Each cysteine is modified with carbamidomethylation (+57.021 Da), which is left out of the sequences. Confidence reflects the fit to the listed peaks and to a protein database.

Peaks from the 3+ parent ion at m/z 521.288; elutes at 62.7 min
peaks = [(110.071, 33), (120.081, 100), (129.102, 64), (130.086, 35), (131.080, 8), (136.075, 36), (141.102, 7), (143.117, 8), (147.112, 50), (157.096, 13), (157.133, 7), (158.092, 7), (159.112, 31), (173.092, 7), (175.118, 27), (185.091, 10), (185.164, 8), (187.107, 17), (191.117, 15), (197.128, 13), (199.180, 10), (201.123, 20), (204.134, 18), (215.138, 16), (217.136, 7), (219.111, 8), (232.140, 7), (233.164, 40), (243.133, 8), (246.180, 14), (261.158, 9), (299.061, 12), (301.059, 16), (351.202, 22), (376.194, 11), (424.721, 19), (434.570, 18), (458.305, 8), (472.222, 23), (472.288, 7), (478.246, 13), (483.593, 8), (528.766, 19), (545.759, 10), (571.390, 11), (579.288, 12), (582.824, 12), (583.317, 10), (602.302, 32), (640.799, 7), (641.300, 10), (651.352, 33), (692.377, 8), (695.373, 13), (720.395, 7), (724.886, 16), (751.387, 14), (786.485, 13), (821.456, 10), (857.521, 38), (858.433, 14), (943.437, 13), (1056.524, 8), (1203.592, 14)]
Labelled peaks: 147.112 is y1 +K; 246.180 is y2 +V; 582.824 is y9^2; 651.352 is y10^2 +H; 434.570 is y10^3; 724.886 is y11^2 +F; 483.593 is y11^3; 261.158 is b2 +LF; 1203.592 is b9; 602.302 is b9^2; 129.102 is y1-18; 130.086 is y1-17; 233.164 is a2; 110.071 is immonium H; 120.081 is immonium F
Sequence: LFHERFPFEIVK [firm]
Modified residues: none | Chemical formula: C77H112N18O17 | Theoretical neutral mass: 1560.8453 Da | Cleavages seen: 6 of 11 | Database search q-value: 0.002 | Residues whose order the peaks leave open: E4-E9

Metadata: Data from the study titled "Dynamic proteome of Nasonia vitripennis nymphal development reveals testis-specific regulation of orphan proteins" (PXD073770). Taxonomy: Nasonia vitripennis. Cleaved with trypsin. The instrument in this experiment was Q Exactive HF.